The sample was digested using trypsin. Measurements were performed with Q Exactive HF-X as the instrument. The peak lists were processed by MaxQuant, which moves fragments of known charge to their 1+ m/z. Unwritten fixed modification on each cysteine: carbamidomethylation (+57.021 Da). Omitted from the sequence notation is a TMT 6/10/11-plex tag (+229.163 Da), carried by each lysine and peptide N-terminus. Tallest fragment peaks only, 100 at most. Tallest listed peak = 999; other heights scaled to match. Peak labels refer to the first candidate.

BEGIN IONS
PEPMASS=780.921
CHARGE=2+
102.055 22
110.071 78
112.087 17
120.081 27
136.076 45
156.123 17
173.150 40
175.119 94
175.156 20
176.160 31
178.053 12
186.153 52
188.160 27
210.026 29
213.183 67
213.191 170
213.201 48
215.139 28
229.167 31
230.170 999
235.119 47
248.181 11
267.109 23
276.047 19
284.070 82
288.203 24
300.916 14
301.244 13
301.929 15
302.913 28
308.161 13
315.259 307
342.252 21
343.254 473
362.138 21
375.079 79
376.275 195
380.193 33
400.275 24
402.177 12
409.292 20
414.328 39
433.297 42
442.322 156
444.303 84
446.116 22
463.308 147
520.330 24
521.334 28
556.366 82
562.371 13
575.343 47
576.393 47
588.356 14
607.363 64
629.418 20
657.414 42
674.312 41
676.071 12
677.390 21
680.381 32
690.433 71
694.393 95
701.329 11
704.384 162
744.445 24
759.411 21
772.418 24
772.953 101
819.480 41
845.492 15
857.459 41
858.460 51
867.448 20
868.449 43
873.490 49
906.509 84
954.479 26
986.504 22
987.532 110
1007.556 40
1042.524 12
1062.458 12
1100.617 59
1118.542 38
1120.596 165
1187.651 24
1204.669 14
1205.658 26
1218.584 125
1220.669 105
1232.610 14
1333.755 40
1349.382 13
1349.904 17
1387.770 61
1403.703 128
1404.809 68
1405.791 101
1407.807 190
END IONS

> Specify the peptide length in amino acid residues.
A total of 10 residues.

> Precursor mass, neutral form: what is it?
In daltons, 1559.827, from (m/z − 1.00728) × 2.

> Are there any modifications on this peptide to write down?
None to report.

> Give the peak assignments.
immonium E (102.055) | immonium Y (136.076) | intact tag (230.170) | a1 (315.259) | b1 (343.254) | internal TME (362.138) | y1 (376.275) | y2 (433.297) | b2 (444.303) | y3 (520.330) | b3 (575.343) | y4 (607.363) | y5 (694.393) | b4 (704.384) | y6 (857.459) | b5 (867.448) | b6 (954.479) | y7 (986.504) | y9 (1218.584)

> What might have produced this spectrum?
ITMEYSSSGK (confidence 99%)

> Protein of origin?
G-rich sequence factor 1 (GRSF1, Q12849), residues 429 to 438.